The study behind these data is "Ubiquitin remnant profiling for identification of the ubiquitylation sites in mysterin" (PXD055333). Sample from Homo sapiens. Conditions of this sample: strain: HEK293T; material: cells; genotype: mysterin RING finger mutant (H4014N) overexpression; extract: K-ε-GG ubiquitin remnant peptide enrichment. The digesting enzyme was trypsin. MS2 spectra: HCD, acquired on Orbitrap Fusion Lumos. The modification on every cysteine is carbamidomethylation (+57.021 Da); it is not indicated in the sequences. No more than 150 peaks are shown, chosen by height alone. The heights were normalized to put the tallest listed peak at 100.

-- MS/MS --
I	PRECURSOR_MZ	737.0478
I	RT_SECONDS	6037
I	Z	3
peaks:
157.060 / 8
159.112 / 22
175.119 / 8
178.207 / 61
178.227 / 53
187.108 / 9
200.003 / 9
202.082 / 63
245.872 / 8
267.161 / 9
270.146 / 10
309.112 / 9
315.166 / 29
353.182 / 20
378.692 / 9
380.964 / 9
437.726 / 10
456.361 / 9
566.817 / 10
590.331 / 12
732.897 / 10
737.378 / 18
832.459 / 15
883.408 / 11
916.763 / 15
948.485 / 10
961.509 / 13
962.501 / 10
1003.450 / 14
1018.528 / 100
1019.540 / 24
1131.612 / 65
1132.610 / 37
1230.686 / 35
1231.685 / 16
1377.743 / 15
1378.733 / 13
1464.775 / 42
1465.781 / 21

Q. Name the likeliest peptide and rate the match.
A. SNLMDAISFVLGEK(+114.04)TSNLR (near certain, 99%)

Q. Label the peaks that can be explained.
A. 1018.53 [y8], 1131.61 [y9], 202.08 [b2], 1464.78 [y12], 1132.61 [y9 isotope], 1230.69 [y10], 315.17 [b3], 1019.54 [y8 isotope], 1465.78 [y12 isotope], 1231.69 [y10 isotope], 1377.74 [y11], 832.46 [y6], 961.51 [y7], 590.33 [y5], 732.90 [y12++], 175.12 [y1]

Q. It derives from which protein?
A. Structural maintenance of chromosomes protein 1A (SMC1A, Q14683), residues 39 to 57.